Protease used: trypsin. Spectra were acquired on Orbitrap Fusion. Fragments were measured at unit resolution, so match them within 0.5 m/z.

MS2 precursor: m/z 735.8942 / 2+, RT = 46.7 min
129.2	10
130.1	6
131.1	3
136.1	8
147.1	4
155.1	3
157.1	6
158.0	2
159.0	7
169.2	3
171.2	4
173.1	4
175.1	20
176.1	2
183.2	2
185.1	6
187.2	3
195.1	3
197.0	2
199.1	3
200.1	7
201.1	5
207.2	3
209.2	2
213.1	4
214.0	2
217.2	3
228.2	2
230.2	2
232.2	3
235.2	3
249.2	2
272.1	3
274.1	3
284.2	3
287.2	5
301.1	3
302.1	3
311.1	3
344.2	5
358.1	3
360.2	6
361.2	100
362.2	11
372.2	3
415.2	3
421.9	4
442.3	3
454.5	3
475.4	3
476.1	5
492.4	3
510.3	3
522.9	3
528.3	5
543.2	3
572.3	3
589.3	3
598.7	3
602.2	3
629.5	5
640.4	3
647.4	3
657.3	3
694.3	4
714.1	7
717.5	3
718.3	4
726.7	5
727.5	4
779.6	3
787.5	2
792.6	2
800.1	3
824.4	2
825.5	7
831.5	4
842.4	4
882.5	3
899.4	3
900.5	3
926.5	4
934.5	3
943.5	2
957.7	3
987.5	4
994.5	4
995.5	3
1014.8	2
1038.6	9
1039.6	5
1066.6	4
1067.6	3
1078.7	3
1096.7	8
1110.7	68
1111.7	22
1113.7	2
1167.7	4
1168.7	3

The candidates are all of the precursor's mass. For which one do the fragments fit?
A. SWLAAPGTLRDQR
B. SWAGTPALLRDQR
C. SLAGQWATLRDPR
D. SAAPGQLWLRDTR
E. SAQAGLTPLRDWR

Candidate E. In terms of matched b and y ions, the counts are 4 for A, 4 for B, 7 for C, 6 for D and 17 for E.

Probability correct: 0.98
Peaks accounted for: y1 = 175.1, y2 = 361.2, y6 = 842.4, y7 = 943.5, y9 = 1113.7, b3 = 287.2, b4 = 358.1, b5 = 415.2, b6 = 528.3, b11 = 1110.7, y2-NH3 = 344.2, y6-H2O = 824.4, y6-NH3 = 825.5, y8-H2O = 1038.6, y9-NH3 = 1096.7, y10-NH3 = 1167.7, b6-H2O = 510.3, y2 13C = 362.2, b11 13C = 1111.7, y10-NH3 13C = 1168.7